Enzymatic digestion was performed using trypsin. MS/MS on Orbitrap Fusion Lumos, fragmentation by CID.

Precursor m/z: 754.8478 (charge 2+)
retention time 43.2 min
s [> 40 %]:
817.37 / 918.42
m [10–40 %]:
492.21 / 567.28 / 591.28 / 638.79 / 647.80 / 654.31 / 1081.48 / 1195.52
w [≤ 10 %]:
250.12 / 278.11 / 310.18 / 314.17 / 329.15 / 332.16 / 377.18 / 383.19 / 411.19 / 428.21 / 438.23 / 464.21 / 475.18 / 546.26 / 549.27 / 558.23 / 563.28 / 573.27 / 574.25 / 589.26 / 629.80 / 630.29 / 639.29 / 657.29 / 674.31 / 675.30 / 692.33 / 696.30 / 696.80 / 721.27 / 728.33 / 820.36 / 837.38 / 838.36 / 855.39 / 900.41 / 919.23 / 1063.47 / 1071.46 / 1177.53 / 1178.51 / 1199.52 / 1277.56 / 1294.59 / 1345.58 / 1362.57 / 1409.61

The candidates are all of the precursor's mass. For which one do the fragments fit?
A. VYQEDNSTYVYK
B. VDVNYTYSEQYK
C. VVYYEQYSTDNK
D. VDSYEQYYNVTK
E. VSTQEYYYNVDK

The answer is B.

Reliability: confident, 99%
Marked peaks: int NY-CO at 250.12, int NY at 278.11, y(2) at 310.18, b(3) at 314.17, int DVN at 329.15, int VNY at 377.18, b(4)-NH3 at 411.19, b(4) at 428.21, y(3) at 438.23, int DVNY at 492.21, y(4)-H2O at 549.27, a(5) at 563.28, y(4) at 567.28, b(5)-H2O at 573.27, b(5)-NH3 at 574.25, y(9)-H2O++ at 589.26, b(5) at 591.28, y(10)-H2O++ at 638.79, y(10)-NH3++ at 639.29, y(10)++ at 647.80, y(5) at 654.31, b(6)-H2O at 674.31, b(6)-NH3 at 675.30, b(6) at 692.33, y(11)-H2O++ at 696.30, y(11)-NH3++ at 696.80, y(6) at 817.37, b(7)-H2O at 837.38, b(7)-NH3 at 838.36, b(7) at 855.39, y(7)-H2O at 900.41, y(7) at 918.42, y(8)-H2O at 1063.47, b(9) at 1071.46, y(8) at 1081.48, y(9)-H2O at 1177.53, y(9)-NH3 at 1178.51, y(9) at 1195.52, b(10) at 1199.52, y(10)-NH3 at 1277.56, y(10) at 1294.59, b(11) at 1362.57, y(11) at 1409.61